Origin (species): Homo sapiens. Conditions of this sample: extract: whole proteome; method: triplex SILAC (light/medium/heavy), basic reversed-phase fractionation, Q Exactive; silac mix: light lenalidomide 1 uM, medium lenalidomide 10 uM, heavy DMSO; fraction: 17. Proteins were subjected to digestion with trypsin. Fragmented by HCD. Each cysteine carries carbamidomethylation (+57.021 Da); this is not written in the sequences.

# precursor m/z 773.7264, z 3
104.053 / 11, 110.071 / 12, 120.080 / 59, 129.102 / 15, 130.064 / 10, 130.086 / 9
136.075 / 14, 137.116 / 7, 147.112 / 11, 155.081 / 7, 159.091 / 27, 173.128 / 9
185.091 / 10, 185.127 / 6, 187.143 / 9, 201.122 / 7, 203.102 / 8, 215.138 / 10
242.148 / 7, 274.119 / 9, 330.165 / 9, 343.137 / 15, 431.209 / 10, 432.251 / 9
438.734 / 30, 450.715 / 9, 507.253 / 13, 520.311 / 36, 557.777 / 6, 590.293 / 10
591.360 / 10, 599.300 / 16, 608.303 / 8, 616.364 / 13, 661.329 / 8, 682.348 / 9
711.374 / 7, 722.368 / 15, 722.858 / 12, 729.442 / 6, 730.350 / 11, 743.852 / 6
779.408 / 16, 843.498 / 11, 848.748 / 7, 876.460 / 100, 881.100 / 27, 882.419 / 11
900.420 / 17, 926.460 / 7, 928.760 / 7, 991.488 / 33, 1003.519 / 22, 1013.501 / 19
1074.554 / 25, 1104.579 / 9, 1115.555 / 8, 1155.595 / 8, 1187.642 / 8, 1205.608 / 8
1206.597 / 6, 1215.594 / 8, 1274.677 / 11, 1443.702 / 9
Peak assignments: y8+ (876.460) | y4+ (520.311) | y9+ (991.488) | y8++ (438.734) | b9+ (1013.501) | b8+ (900.420) | b11-H2O++ (599.300) | y7+ (779.408) | y1-H2O+ (129.102) | b13++ (722.368) | immonium Y (136.075) | b9++ (507.253) | immonium H (110.071) | immonium M (104.053) | y1+ (147.112) | b8-H2O+ (882.419) | int TTLD (431.209) | int TT-H2O (185.091) | int IT (215.138) | b8++ (450.715) | b13+ (1443.702) | int IT-CO (187.143) | y1-NH3+ (130.086) | y10+ (1104.579) | b6+ (682.348) | int TLD (330.165) | int TT (203.102) | y11+ (1205.608) | b11++ (608.303) | b11+ (1215.594) | int PG (155.081) | b10++ (557.777)
Call: TKHSVESMITTLDPGMAPYIK (confidence 99%)
Modifications: none; Chemical formula: C102H167N25O32S2; Precursor error: -3.3 ppm; Taxon: Homo sapiens; Measured neutral mass: 2318.157 Da